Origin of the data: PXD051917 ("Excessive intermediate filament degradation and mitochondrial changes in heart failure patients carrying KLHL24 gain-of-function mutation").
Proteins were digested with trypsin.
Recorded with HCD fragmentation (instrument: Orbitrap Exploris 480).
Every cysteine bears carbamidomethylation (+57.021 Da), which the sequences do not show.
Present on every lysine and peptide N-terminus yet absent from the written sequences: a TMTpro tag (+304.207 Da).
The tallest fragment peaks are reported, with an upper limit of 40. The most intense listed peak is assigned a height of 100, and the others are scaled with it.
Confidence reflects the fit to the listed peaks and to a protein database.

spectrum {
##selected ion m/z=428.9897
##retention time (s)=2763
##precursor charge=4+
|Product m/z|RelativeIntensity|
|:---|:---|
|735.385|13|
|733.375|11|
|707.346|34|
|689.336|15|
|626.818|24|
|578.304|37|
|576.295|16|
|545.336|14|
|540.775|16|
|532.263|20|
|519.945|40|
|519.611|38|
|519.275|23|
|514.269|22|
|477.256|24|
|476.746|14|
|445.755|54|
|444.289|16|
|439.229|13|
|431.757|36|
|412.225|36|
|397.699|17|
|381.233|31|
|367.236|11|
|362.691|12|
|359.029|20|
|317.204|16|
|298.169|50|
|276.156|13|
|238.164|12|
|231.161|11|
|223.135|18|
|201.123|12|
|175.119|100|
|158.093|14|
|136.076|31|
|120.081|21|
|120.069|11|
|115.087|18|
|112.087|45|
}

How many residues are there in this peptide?
11 amino acid residues.

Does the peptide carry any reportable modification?
Modifications to report: none.

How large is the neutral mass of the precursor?
In daltons, 1711.930, from (m/z − 1.00728) × 4.

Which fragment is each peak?
* 112.087 = R-NH3 immonium
* 136.076 = Y immonium
* 158.093 = y1-NH3
* 175.119 = y1
* 231.161 = b1^2
* 298.169 = y4^2
* 317.204 = b3^2
* 362.691 = y5^2
* 381.233 = b4^2
* 412.225 = y6^2
* 445.755 = b5^2
* 476.746 = y7^2
* 477.256 = y3-NH3
* 532.263 = y8-NH3^2
* 540.775 = y8^2
* 545.336 = b2-NH3
* 576.295 = y9^2
* 578.304 = y4-NH3
* 626.818 = y10^2
* 707.346 = y5-NH3

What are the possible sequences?
RTAQEVETYRR
Certainty: firm, 99%

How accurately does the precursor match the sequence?
The expected m/z is 428.9895, making the error +0.4 ppm.

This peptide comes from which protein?
Probable ATP-dependent RNA helicase DDX5 (DDX5, P17844), residues 68 to 78.

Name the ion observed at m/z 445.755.
What appears at m/z 445.755 is b5^2, namely the first 5 residues (RTAQE), charge 2+.

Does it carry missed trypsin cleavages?
2: after R1 and R10.